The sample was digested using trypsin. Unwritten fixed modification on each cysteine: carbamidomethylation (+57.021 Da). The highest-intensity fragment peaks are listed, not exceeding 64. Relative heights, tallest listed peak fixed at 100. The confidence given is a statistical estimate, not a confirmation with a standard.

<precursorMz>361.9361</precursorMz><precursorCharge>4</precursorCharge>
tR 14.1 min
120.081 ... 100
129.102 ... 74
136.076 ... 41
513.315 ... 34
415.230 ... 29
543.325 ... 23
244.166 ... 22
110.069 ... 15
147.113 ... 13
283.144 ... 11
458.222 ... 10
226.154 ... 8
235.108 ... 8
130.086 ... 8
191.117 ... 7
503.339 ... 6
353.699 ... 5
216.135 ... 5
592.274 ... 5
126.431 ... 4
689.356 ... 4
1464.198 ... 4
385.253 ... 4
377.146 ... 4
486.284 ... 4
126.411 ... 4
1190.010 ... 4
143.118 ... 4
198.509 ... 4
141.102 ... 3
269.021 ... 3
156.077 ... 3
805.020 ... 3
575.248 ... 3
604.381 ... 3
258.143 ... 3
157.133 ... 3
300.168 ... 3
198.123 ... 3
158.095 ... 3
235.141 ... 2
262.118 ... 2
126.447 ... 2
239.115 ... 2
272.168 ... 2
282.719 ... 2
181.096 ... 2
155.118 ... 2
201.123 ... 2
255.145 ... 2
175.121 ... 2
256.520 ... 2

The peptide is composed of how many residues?
12 residues long.

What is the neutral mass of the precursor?
In daltons, 1443.715, from (m/z − 1.00728) × 4.

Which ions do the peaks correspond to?
147.113 y1; 244.166 y2; 415.230 y4; 543.325 y5; 272.168 y5^2+; 353.699 y6^2+; 216.135 b2; 592.274 b5; 129.102 y1-H2O; 130.086 y1-NH3; 226.154 y2-H2O; 689.356 y6-NH3; 198.123 b2-H2O; 575.248 b5-NH3; 262.118 int. FN; 300.168 int. KGN; 377.146 int. FND; 120.081 imm(F); 136.076 imm(Y)

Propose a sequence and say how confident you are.
SKFNDFYKGNPK
ID confidence: 0.99